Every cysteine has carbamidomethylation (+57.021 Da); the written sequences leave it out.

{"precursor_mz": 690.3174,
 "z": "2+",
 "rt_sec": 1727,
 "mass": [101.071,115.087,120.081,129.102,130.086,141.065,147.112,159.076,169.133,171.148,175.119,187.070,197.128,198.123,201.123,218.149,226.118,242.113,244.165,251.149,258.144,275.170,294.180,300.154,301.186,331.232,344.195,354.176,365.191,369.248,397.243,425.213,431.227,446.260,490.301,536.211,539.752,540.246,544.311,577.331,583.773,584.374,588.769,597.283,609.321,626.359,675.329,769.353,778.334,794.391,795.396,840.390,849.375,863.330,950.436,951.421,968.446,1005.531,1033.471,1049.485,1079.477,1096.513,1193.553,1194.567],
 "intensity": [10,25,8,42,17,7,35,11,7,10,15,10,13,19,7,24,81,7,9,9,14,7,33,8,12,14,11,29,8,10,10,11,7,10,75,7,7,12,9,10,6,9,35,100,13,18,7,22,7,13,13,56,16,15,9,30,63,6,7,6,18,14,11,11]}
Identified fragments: 147.112 y1 +K, 218.149 y2 +A, 331.232 y3 +L, 446.260 y4 +D, 609.321 y5 +Y, 769.353 y6 +C, 840.390 y7 +A, 968.446 y8 +Q, 1096.513 y9 +Q, 1193.553 y10 +P, 597.283 y10^2, 187.070 b2 +AD, 129.102 y1-H2O, 130.086 y1-NH3, 201.123 y2-NH3, 950.436 y8-H2O, 951.421 y8-NH3, 1079.477 y9-NH3, 539.752 y9-H2O^2, 588.769 y10-NH3^2, 159.076 a2, 198.123 internal-PQ-CO, 226.118 internal-PQ, 300.154 internal-DLA, 354.176 internal-PQQ, 425.213 internal-PQQA, 101.071 immonium Q
Proposed peptides:
1) ADPQQACYDLAK 0.99
Modified residues: only the fixed ones
Molecular formula: C58H90N16O21S
Calculated mass: 1378.6187 Da
Precursor error: +1.1 ppm
Explained intensity: 60%
Backbone bonds with an ion: 10 of 11
Protein: Uncharacterized protein LOC116302554 (LOC116302554, A0A6P8IME2)
Precursor neutral mass: 1378.620 Da

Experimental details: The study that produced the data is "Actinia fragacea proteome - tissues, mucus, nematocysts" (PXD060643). The sample originates from Actinia fragacea. Conditions of this sample: material: nematocysts; extract: SDT buffer protein extract, trypsin digest. The sample was digested using trypsin. Data were collected on Q Exactive HF.